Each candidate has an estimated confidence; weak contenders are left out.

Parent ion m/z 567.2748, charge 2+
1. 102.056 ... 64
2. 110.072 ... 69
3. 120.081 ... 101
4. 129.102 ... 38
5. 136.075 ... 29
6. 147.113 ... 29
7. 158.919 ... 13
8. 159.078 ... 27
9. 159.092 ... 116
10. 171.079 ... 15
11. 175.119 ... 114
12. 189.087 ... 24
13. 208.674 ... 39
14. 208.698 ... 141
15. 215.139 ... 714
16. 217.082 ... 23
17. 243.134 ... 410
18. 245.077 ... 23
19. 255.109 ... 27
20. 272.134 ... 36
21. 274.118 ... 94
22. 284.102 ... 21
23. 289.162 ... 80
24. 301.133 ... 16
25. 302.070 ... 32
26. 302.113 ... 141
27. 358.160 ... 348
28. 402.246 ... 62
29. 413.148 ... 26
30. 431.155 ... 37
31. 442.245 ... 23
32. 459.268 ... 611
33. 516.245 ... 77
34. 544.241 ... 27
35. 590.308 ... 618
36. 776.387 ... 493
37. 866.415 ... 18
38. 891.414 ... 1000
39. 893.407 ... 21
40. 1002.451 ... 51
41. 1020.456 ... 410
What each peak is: 175.119 = y1 +R, 289.162 = y2 +N, 402.246 = y3 +I, 459.268 = y4 +G, 590.308 = y5 +M, 776.387 = y6 +W, 891.414 = y7 +D, 1020.456 = y8 +E, 243.134 = b2 +IE, 358.160 = b3 +D, 544.241 = b4 +W, 272.134 = y2-NH3, 442.245 = y4-NH3, 1002.451 = y8-H2O, 215.139 = a2, 516.245 = a4, 217.082 = int. ED-CO, 245.077 = int. ED, 274.118 = int. DW-CO, 302.113 = int. DW, 413.148 = int. EDW-H2O, 431.155 = int. EDW, 102.056 = immonium E, 159.092 = immonium W
Top hit: IEDWMGINR
ID confidence: near certain
PTMs: none; Mass error: +1.3 ppm; Explained intensity: 89%; Bond coverage: 8 of 8; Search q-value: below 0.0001; Observed mass: 1132.535 Da

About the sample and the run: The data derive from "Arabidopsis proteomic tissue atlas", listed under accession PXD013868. Species sampled: Arabidopsis thaliana. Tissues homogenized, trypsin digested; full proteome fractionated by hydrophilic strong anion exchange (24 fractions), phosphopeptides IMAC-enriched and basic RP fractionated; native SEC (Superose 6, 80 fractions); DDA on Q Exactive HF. Experimental condition: strain: Columbia-0; genotype: wild type. enzyme=trypsin. The fragmentation method was HCD, and the measurements were made on Q Exactive HF.